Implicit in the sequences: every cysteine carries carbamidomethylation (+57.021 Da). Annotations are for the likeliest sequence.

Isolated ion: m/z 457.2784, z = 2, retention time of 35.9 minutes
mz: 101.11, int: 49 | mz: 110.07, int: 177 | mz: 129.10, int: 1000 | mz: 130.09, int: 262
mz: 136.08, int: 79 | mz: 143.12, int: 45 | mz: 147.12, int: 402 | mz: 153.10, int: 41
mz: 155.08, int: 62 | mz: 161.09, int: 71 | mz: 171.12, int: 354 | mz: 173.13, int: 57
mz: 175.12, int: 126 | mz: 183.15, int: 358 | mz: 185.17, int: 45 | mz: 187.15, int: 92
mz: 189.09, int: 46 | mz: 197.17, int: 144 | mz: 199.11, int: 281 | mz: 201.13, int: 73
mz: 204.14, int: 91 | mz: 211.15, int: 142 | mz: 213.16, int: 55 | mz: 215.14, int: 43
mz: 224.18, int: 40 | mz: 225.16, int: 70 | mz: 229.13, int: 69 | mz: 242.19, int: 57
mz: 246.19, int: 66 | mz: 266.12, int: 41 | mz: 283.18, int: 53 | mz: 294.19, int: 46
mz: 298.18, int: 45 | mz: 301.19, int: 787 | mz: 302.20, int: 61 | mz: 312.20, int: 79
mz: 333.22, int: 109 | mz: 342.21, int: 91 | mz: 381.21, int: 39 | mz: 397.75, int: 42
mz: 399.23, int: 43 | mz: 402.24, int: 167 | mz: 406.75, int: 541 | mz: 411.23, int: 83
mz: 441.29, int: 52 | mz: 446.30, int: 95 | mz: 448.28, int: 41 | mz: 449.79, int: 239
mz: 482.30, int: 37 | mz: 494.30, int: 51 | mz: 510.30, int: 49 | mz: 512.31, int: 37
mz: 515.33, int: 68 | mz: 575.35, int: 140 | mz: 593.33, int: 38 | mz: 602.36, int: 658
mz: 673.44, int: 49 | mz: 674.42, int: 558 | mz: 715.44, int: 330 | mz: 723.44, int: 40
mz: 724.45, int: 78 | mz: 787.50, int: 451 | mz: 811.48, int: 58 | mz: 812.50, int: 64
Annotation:
147.12 y1
204.14 y2
301.19 y3
402.24 y4
515.33 y5
602.36 y6
715.44 y7
812.50 y8
406.75 y8^2
199.11 b2
312.20 b3
399.23 b4
512.31 b5
129.10 y1-H2O
130.09 y1-NH3
283.18 y3-H2O
397.75 y8-H2O^2
294.19 b3-H2O
381.21 b4-H2O
494.30 b5-H2O
171.12 a2
448.28 precursor-H2O^2
155.08 PG internal
173.13 IS-CO internal
183.15 PI-CO internal
187.15 IT-CO internal
201.13 IS internal
211.15 PI internal
215.14 IT internal
298.18 PIS internal
101.11 Imm-K
Leading candidate: TPISITPGK (prob. 0.99)
Modified residues: none | Elemental formula: C41H72N10O13 | Matched intensity: 65% | Bond coverage: 8 of 8 | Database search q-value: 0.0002

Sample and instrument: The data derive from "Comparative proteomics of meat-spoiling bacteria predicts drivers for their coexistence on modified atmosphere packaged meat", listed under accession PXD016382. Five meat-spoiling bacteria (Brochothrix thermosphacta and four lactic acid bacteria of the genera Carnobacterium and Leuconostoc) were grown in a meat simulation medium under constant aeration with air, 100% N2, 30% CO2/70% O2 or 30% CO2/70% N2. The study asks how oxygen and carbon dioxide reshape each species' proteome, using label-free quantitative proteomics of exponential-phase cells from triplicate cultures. The protein sample was treated with trypsin for digestion. Instrument: Q Exactive HF-X (fragmentation by HCD).